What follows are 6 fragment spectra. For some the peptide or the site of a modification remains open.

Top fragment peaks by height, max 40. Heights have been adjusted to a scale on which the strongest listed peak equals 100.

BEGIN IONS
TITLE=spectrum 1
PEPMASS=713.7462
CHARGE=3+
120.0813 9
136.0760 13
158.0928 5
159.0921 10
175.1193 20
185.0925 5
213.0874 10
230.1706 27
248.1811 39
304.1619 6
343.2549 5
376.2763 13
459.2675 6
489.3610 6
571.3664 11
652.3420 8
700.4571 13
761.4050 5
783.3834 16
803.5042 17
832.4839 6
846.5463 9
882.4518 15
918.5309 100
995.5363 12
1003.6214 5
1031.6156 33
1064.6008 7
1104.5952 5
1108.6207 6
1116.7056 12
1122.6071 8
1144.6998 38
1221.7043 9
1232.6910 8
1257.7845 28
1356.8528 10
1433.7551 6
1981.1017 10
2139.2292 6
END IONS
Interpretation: (tmt)-K(tmt)TDDLLLVMSNLYR - 99%
Ion assignments:
m/z 918.5309: b4
m/z 1144.6998: b6
m/z 1031.6156: b5
m/z 1257.7845: b7
m/z 230.1706: whole tag
m/z 175.1193: y1
m/z 803.5042: b3
m/z 783.3834: y6
m/z 882.4518: y7
m/z 136.0760: imm Y
m/z 1116.7056: a6
m/z 995.5363: y8
m/z 1356.8528: b8
m/z 1221.7043: y10
m/z 652.3420: y5
m/z 1433.7551: y12-H2O
m/z 1108.6207: y9
m/z 2139.2292: parent
m/z 1003.6214: a5
m/z 158.0928: y1-NH3

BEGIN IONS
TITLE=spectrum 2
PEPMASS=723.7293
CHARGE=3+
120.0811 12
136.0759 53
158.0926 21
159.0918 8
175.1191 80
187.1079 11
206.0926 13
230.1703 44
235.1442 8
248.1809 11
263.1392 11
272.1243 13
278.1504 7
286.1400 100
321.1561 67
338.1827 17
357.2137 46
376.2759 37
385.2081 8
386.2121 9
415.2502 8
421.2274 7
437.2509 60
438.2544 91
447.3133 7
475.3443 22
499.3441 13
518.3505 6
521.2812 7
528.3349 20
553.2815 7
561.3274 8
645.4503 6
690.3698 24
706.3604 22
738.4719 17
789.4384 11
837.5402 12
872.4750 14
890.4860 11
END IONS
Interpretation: (tmt)-SMLEVTYPMENGIVK(tmt) - 99%
Ion assignments:
m/z 136.0759: imm Y
m/z 230.1703: whole tag
m/z 376.2759: y1
m/z 690.3698: b4
m/z 475.3443: y2
m/z 872.4750: b6-H2O
m/z 890.4860: b6
m/z 789.4384: b5
m/z 561.3274: b3
m/z 645.4503: y4

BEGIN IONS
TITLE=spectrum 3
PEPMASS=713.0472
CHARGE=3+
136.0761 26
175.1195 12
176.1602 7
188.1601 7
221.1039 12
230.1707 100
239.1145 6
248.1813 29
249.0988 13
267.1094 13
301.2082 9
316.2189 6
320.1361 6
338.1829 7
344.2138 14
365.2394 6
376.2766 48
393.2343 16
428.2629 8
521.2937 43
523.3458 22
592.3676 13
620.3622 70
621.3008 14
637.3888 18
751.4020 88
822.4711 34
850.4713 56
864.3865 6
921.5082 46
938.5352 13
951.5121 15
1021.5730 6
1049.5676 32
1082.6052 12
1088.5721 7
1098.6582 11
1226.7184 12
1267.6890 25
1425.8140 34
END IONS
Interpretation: (tmt)-YQVMVAQHEANNFK(tmt) - 99%
Ion assignments:
m/z 230.1707: whole tag
m/z 751.4020: b4
m/z 620.3622: b3
m/z 850.4713: b5
m/z 376.2766: y1
m/z 921.5082: b6
m/z 521.2937: b2
m/z 822.4711: y5
m/z 1049.5676: b7
m/z 136.0761: imm Y
m/z 523.3458: y2
m/z 637.3888: y3
m/z 393.2343: b1
m/z 951.5121: y6
m/z 267.1094: int(HE)
m/z 592.3676: a3
m/z 249.0988: int(HE-H2O)
m/z 1088.5721: y7
m/z 239.1145: int(HE-CO)
m/z 365.2394: a1
m/z 1021.5730: a7

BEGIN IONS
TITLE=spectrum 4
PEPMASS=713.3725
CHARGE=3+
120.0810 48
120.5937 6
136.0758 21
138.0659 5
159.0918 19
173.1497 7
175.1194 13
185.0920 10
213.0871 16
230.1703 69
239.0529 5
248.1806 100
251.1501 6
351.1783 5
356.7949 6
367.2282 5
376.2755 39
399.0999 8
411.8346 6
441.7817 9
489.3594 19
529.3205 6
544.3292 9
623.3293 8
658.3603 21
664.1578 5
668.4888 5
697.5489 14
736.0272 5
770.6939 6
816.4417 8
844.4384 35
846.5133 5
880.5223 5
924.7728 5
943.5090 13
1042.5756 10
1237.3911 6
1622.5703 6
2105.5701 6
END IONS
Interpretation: not identified

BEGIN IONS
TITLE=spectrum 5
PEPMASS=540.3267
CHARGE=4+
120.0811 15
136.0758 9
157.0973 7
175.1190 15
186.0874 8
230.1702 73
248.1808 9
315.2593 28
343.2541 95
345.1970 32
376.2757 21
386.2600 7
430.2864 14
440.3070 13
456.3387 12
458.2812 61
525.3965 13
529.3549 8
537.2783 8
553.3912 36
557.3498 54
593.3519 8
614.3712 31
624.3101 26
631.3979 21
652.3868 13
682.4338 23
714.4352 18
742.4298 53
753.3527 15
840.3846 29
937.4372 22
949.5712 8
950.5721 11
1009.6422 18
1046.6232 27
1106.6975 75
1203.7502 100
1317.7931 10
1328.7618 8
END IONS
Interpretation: (tmt)-DLVGQVNPPK(tmt)FEK(tmt) - 99%
Ion assignments:
m/z 1203.7502: y6
m/z 1106.6975: y5
m/z 230.1702: whole tag
m/z 458.2812: b2
m/z 557.3498: b3
m/z 742.4298: b5
m/z 345.1970: b1
m/z 614.3712: b4
m/z 376.2757: y1
m/z 714.4352: a5
m/z 1009.6422: y4
m/z 120.0811: imm F
m/z 430.2864: a2
m/z 652.3868: y3
m/z 1317.7931: y7
m/z 529.3549: a3
m/z 186.0874: int(GQ)
m/z 157.0973: int(VG)

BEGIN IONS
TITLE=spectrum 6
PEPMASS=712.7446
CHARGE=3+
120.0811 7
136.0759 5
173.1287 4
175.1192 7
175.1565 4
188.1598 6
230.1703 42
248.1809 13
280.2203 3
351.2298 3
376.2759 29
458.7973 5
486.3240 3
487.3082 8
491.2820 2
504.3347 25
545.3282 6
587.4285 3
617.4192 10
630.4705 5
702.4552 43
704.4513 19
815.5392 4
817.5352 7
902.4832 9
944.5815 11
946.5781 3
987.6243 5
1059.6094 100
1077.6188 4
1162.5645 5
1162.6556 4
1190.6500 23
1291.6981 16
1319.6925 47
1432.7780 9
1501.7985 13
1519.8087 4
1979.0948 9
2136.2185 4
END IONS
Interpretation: (tmt)-K(tmt)DIEDMELSLQK(tmt) - 99%
Ion assignments:
m/z 1059.6094: b5
m/z 1319.6925: b7
m/z 702.4552: b2
m/z 230.1703: whole tag
m/z 376.2759: y1
m/z 504.3347: y2
m/z 1190.6500: b6
m/z 704.4513: y4
m/z 1291.6981: a7
m/z 1501.7985: b9-H2O
m/z 944.5815: b4
m/z 617.4192: y3
m/z 1432.7780: b8
m/z 487.3082: y2-NH3
m/z 817.5352: y5
m/z 1519.8087: b9
m/z 815.5392: b3
m/z 1162.6556: a6
m/z 2136.2185: parent
m/z 1077.6188: y7
m/z 587.4285: b1
m/z 946.5781: y6
m/z 486.3240: y2-H2O

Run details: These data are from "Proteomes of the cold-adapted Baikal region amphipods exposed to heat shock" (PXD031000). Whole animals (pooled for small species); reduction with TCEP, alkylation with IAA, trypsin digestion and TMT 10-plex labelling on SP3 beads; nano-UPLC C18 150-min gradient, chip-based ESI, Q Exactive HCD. Experimental condition: organism: Eulimnogammarus verrucosus; material: whole body; mixed conditions: heat shock (24.6 °C, 24 h), control 6 °C before and after exposition, pooled reference. The digest was prepared with trypsin. Data acquired on Q Exactive. The software merged each recognised isotope cluster into one peak at charge 1.